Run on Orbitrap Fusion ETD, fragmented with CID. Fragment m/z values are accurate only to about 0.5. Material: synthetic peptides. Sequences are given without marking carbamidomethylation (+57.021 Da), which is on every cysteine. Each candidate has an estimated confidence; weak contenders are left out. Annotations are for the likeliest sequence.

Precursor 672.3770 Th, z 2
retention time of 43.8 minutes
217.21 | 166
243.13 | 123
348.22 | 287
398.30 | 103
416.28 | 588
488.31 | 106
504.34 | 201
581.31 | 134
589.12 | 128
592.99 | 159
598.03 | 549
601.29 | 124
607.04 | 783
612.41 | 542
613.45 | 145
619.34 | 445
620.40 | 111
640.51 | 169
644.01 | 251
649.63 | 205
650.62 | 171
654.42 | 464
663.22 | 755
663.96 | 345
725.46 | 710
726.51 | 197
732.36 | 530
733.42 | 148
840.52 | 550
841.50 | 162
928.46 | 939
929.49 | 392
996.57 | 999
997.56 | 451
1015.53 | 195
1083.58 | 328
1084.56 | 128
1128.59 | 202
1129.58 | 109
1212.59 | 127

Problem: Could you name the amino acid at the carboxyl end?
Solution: Leucine or isoleucine (L/I).

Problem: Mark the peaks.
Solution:
* 348.22 = y3 +SEL
* 504.34 = y5 +GV
* 619.34 = y6 +D
* 732.36 = y7 +L
* 928.46 = y9 +PV
* 1015.53 = y10 +S
* 1128.59 = y11 +L
* 416.28 = b4
* 612.41 = b6 +PV
* 725.46 = b7 +L
* 840.52 = b8 +D
* 996.57 = b10 +GV
* 1083.58 = b11 +S
* 1212.59 = b12 +E
* 607.04 = b12 2+
* 243.13 = y2-H2O
* 601.29 = y6-H2O
* 398.30 = b4-H2O
* 663.22 = prec-H2O 2+
* 613.45 = b6 isotope
* 620.40 = y6 isotope
* 726.51 = b7 isotope
* 733.42 = y7 isotope
* 841.50 = b8 isotope
* 929.49 = y9 isotope
* 997.56 = b10 isotope
* 1084.56 = b11 isotope
* 1129.58 = y11 isotope

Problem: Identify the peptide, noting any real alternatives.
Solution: SKLSPVLDGVSEL
Probability correct: 0.99
Other candidates: none found

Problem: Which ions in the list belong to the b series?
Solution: b4, b6, b7, b8, b10, b11 and b12.

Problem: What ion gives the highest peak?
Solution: The m/z 996.57 peak is b10, meaning the first 10 residues (SKLSPVLDGV), charge 1+.